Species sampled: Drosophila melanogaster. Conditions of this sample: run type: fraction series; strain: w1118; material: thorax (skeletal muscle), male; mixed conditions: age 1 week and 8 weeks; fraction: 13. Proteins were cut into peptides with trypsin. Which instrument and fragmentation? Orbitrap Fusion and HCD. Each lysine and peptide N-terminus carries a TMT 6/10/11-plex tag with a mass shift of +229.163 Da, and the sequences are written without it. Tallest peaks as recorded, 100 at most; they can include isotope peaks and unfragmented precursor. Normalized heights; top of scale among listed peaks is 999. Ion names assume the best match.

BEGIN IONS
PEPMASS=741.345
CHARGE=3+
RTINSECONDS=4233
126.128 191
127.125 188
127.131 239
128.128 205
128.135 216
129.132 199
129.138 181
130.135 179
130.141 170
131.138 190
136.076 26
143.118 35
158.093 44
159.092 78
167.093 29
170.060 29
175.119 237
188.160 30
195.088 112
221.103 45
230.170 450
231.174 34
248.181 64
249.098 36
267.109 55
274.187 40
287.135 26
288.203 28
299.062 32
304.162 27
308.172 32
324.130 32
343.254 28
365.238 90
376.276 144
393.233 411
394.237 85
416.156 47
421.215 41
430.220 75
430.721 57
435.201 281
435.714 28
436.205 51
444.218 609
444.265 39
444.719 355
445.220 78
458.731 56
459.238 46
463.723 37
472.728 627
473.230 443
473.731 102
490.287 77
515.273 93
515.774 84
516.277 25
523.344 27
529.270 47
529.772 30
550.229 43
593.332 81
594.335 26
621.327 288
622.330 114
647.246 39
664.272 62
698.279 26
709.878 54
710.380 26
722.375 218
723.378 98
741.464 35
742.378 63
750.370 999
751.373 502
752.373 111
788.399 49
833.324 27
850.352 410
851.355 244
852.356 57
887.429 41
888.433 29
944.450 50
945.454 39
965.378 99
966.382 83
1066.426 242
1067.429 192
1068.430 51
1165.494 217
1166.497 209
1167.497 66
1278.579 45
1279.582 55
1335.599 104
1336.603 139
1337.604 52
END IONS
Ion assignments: 175.12 y(1) +R, 304.16 y(2) +E, 435.20 y(3) +M, 550.23 y(4) +D, 664.27 y(5) +N, 850.35 y(6) +W, 965.38 y(7) +D, 1066.43 y(8) +T, 1165.49 y(9) +V, 1278.58 y(10) +I, 1335.60 y(11) +G, 393.23 b(1) +Y, 490.29 b(2) +P, 621.33 b(3) +M, 750.37 b(4) +E, 887.43 b(5) +H, 444.22 b(5)++, 944.45 b(6) +G, 472.73 b(6)++, 529.27 b(7)++ +I, 158.09 y(1)-NH3, 287.14 y(2)-NH3, 647.25 y(5)-NH3, 324.13 y(5)-NH3++, 833.32 y(6)-NH3, 463.72 b(6)-H2O++, 365.24 a(1), 593.33 a(3), 722.38 a(4), 167.09 int(HG-CO), 195.09 int(HG), 249.10 int(EH-H2O), 267.11 int(EH), 308.17 int(HGI), 416.16 int(DWN), 136.08 immonium Y, 159.09 immonium W, 230.17 tag ion, 126.13 reporter, 127.13 reporter, 127.13 reporter, 128.13 reporter, 128.14 reporter, 129.13 reporter, 129.14 reporter, 130.14 reporter, 130.14 reporter, 131.14 reporter, 231.17 tag ion 13C, 394.24 b(1) 13C, 436.21 y(3) 13C, 444.72 b(5)++ 13C, 445.22 b(5)++ 13C2, 473.23 b(6)++ 13C, 473.73 b(6)++ 13C2, 529.77 b(7)++ 13C, 594.34 a(3) 13C, 622.33 b(3) 13C, 723.38 a(4) 13C, 751.37 b(4) 13C, 752.37 b(4) 13C2, 851.36 y(6) 13C, 852.36 y(6) 13C2, 888.43 b(5) 13C, 945.45 b(6) 13C, 966.38 y(7) 13C, 1067.43 y(8) 13C, 1068.43 y(8) 13C2, 1166.50 y(9) 13C, 1167.50 y(9) 13C2, 1279.58 y(10) 13C, 1336.60 y(11) 13C, 1337.60 y(11) 13C2
Candidates, best first: {"YPMEHGIVTDWNDMER": 0.99}
Calculated monoisotopic mass: 2221.0135 Da
Bond coverage: 15 of 15
Protein match: Actin-related protein 1 (Arp1, P45889)
Species: Drosophila melanogaster
Observed mass: 2221.013 Da
Order taken from the database: none